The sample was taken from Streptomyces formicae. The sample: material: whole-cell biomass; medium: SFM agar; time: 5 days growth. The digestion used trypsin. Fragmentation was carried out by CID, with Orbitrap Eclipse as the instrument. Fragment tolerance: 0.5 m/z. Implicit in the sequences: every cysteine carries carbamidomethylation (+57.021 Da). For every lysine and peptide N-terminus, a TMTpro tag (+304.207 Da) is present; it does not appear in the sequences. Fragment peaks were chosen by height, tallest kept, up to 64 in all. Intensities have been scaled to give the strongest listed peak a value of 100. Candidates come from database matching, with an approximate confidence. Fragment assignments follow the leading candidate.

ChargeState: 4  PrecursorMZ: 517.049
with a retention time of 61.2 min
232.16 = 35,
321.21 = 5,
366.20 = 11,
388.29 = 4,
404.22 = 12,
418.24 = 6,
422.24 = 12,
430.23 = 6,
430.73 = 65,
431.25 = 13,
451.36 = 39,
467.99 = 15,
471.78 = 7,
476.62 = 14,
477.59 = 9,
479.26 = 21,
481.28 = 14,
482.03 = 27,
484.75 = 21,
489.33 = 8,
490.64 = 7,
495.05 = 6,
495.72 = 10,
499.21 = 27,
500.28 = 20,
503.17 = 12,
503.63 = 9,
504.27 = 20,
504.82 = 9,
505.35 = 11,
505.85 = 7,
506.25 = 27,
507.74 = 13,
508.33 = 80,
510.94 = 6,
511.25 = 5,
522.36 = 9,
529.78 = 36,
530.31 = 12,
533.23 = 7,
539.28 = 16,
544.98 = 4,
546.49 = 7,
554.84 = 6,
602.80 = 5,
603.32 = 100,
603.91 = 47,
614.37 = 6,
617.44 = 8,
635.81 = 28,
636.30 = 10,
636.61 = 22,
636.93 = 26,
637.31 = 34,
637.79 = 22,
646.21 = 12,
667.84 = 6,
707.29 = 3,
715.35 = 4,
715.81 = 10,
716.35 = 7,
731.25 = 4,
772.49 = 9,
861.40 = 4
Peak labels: 404.22 [b_1], 430.73 [b_5^2], 451.36 [y_1], 479.26 [y_6^2], 503.17 [b_2], 504.27 [b_6^2 or y_2-H2O], 522.36 [y_2], 529.78 [y_7^2], 603.32 [y_8^2], 667.84 [y_9^2], 715.81 [b_10^2 or y_10-H2O^2], 731.25 [b_4], 772.49 [b_11^2]
Best match: VVNNEFTGHQLAK - near certain, 99%
Mods: only the fixed ones
Chemical formula: C80[13C]14H151N21[15N]4O26
Calculated mass: 2064.1613 Da
Explained intensity: 32%
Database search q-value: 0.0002
Organism: Streptomyces formicae